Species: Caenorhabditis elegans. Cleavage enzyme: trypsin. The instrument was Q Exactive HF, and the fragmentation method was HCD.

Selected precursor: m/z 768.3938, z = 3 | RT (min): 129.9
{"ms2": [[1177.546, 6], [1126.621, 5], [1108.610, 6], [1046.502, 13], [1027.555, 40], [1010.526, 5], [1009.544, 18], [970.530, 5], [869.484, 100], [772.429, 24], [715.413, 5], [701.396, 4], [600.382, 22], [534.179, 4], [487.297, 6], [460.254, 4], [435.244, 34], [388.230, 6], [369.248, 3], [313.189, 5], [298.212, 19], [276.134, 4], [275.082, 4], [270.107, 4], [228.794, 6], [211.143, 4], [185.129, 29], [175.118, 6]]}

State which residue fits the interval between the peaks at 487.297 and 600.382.
The difference is 113.085, which corresponds to leucine or isoleucine (L/I), residue mass 113.084.

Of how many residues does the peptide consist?
24 amino acid residues.

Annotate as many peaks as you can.
m/z 175.118: y1
m/z 388.230: y3
m/z 487.297: y4
m/z 600.382: y5
m/z 715.413: y6
m/z 869.484: y8
m/z 435.244: y8++
m/z 970.530: y9
m/z 1027.555: y10
m/z 1126.621: y11
m/z 185.129: b2
m/z 298.212: b3
m/z 369.248: b4
m/z 701.396: b8
m/z 772.429: b9
m/z 1046.502: b12
m/z 1177.546: b13
m/z 1009.544: y10-H2O
m/z 1010.526: y10-NH3
m/z 1108.610: y11-H2O
m/z 270.107: internal-PGD
m/z 275.082: internal-C(cam)GG
m/z 276.134: internal-AGF
m/z 313.189: internal-VNV

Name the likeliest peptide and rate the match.
ALLAGFAGAC(cam)GGMVGTPGDLVNVR
Estimated probability: 99%

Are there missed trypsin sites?
Missed sites: 0.